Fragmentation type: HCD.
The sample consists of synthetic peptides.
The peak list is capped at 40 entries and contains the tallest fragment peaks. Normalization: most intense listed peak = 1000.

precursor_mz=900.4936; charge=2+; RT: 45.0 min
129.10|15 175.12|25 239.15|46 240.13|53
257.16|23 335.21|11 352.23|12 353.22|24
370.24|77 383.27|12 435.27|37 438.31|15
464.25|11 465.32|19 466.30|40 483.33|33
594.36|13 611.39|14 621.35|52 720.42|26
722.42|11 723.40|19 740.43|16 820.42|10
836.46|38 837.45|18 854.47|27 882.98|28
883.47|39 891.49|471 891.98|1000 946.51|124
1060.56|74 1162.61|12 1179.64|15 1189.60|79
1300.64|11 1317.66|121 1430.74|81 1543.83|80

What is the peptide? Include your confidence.
QKLIQENPEVWFIR 0.99

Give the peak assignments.
m/z 175.12: y1
m/z 435.27: y3
m/z 621.35: y4
m/z 720.42: y5
m/z 946.51: y7
m/z 1060.56: y8
m/z 1189.60: y9
m/z 1317.66: y10
m/z 1430.74: y11
m/z 1543.83: y12
m/z 836.46: y13^2+
m/z 257.16: b2
m/z 370.24: b3
m/z 483.33: b4
m/z 611.39: b5
m/z 740.43: b6
m/z 854.47: b7
m/z 1179.64: b10
m/z 239.15: b2-H2O
m/z 240.13: b2-NH3
m/z 352.23: b3-H2O
m/z 353.22: b3-NH3
m/z 465.32: b4-H2O
m/z 466.30: b4-NH3
m/z 594.36: b5-NH3
m/z 722.42: b6-H2O
m/z 723.40: b6-NH3
m/z 837.45: b7-NH3
m/z 1162.61: b10-NH3
m/z 891.49: parent-H2O^2+
m/z 891.98: parent-NH3^2+

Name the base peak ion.
At m/z 891.98: parent-NH3^2+, corresponding to the whole peptide after loss of ammonia.

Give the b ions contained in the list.
b2, b3, b4, b5, b6, b7 and b10.